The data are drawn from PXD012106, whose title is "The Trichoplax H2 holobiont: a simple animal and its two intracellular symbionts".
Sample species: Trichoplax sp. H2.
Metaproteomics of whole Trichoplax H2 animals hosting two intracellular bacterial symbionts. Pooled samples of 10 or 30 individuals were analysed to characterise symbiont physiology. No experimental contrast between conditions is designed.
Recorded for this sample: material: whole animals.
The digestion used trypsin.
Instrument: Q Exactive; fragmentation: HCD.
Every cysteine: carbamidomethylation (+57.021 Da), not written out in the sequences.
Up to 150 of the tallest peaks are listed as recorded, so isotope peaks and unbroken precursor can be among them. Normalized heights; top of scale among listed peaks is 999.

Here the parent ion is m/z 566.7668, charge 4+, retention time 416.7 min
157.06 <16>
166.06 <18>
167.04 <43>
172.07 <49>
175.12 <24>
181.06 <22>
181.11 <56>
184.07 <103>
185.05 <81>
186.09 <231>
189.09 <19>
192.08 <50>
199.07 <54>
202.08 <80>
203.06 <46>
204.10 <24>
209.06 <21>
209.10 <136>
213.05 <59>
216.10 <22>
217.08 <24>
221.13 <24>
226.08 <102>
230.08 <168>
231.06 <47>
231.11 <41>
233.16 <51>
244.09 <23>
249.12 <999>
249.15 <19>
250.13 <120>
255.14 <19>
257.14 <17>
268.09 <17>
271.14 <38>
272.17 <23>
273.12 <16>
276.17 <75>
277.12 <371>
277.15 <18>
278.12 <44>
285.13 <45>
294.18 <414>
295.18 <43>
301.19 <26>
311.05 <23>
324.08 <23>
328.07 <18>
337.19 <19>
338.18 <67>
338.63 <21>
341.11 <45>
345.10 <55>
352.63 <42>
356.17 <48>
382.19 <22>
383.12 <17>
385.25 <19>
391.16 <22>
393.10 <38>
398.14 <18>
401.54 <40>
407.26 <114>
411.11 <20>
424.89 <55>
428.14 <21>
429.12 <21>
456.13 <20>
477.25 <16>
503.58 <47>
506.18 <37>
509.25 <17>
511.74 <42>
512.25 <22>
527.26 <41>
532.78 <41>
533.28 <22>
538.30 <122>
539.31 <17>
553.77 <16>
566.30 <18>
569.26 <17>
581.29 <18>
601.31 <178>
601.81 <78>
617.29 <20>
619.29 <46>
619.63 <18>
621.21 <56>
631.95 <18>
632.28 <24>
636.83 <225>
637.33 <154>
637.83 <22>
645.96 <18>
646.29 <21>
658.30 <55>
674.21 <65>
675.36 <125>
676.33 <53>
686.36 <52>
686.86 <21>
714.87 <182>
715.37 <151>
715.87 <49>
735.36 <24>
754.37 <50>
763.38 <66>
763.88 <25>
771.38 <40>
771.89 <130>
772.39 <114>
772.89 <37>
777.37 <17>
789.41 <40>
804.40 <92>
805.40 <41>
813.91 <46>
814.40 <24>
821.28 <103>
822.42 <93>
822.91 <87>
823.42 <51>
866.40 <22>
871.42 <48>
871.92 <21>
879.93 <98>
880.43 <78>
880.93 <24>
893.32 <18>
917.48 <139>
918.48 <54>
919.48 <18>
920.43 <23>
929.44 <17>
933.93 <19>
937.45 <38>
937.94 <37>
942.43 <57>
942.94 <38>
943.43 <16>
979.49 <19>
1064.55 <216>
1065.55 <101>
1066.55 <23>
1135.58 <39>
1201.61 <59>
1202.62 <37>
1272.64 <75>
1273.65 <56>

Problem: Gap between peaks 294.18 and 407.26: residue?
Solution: Peak-to-peak difference 113.08; matches leucine or isoleucine (L/I), residue mass 113.08.

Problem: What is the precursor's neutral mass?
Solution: Subtract 1.00728 from the m/z and multiply the result by 4: 2263.038 Da.

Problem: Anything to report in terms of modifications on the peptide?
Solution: None to report.

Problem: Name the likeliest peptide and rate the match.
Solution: FENDDTNGVAHFLEHMIFK, probability 99%

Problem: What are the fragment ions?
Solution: 172.07 internal NG, 181.11 internal AH-CO, 189.09 internal DT-CO, 199.07 internal DT-H2O, 202.08 internal ND-CO, 203.06 internal DD-CO, 209.10 internal AH, 216.10 internal TN, 217.08 internal DT, 226.08 internal EN-H2O, 230.08 internal ND, 231.06 internal DD, 244.09 internal EN, 249.12 a(2), 250.13 a(2) isotope, 257.14 internal HF-CO, 271.14 internal NGV, 273.12 internal TNG, 276.17 y(2)-H2O, 277.12 b(2), 278.12 b(2) isotope, 285.13 internal HF, 294.18 y(2), 295.18 y(2) isotope, 338.18 y(5)++, 345.10 internal NDD, 356.17 internal AHF, 382.19 internal HMI, 391.16 b(3), 407.26 y(3), 424.89 y(10)+++, 506.18 b(4), 527.26 internal HFLE, 532.78 y(8)++, 533.28 y(8)++ isotope, 538.30 y(4), 539.31 y(4) isotope, 601.31 y(9)++, 601.81 y(9)++ isotope, 621.21 b(5), 636.83 y(10)++, 637.33 y(10)++ isotope, 637.83 y(10)++ 2nd isotope, 675.36 y(5), 686.36 y(11)++, 686.86 y(11)++ isotope, 714.87 y(12)++, 715.37 y(12)++ isotope, 715.87 y(12)++ 2nd isotope, 763.38 y(13)-NH3++, 763.88 y(13)-NH3++ isotope, 771.89 y(13)++, 772.39 y(13)++ isotope, 772.89 y(13)++ 2nd isotope, 804.40 y(6), 805.40 y(6) isotope, 813.91 y(14)-NH3++, 814.40 y(14)-NH3++ isotope, 822.42 y(14)++, 871.42 y(15)-NH3++, 871.92 y(15)-NH3++ isotope, 879.93 y(15)++, 880.43 y(15)++ isotope, 893.32 b(8), 917.48 y(7), 918.48 y(7) isotope, 937.45 y(16)++, 1064.55 y(8), 1065.55 y(8) isotope, 1066.55 y(8) 2nd isotope, 1201.61 y(9), 1202.62 y(9) isotope, 1272.64 y(10), 1273.65 y(10) isotope

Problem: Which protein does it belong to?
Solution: Mitochondrial-processing peptidase subunit beta (TRIADDRAFT_63547, B3RIC4, Trichoplax adhaerens), residues 76 to 94.

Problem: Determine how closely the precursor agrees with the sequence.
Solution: Calculated m/z: 566.7665; error: +0.6 ppm.

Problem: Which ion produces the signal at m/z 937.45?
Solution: The ion observed at m/z 937.45 is y(16)++. It represents the last 16 residues (DDTNGVAHFLEHMIFK), charge 2+.

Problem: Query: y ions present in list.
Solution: y2, y3, y4, y5, y6, y7, y8, y9, y10, y11, y12, y13, y14, y15 and y16.